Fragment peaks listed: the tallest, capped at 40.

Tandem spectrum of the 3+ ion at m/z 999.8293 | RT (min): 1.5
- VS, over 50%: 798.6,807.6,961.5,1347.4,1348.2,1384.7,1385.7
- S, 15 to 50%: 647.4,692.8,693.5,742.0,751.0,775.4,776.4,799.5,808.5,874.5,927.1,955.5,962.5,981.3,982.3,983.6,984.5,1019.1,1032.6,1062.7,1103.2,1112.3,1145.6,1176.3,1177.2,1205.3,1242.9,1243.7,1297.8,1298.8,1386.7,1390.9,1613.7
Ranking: {"GGGRPDM(+15.99)AQAGGTDAAALPAALASVQGWVSAK": 0.90}
Theoretical neutral mass: 2996.4774 Da
Precursor error: -3.8 ppm
Cleavages seen: 11 of 31
Residues whose order the peaks leave open: G1-A17, P19-A21, G27-W28, A31-K32
Fragment ions: b18^2 807.6; y14 1384.7; y14 M+1 1385.7; b29^2 1347.4; y9 961.5; b18-H2O^2 798.6; b26^2 1176.3; b22^2 983.6; y7 775.4; y6 647.4; y10 1032.6; y9 M+1 962.5; b17^2 751.0; b28^2 1297.8; b21^2 927.1; y8 874.5; b25^2 1112.3; b25-H2O^2 1103.2; b24^2 1062.7; y11 1145.6; b23^2 1019.1; b17-H2O^2 742.0; y7 M+1 776.4; b18 1613.7; b30^2 1390.9

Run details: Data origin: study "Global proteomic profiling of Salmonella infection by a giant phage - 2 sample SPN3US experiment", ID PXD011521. The protease here was trypsin. Instrument: LTQ Orbitrap Velos. MS2 resolution: low (0.5 m/z tolerance).